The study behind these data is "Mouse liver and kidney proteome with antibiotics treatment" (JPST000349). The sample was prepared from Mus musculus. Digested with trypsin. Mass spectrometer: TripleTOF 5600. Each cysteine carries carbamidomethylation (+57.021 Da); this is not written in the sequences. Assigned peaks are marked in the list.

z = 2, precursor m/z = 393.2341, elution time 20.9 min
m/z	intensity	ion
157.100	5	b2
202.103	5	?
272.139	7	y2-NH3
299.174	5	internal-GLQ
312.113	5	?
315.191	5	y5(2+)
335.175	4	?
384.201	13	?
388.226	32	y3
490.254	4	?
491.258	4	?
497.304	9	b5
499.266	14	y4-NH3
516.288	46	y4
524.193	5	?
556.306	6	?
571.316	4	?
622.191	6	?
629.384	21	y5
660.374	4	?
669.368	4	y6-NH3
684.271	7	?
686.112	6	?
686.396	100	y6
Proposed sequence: VGLQVNR
P(correct): 99%
Calculated mass: 784.4555 Da; Matched intensity: 77%; Cleavages seen: 5 of 6; Species: Mus musculus; Neutral mass: 784.454 Da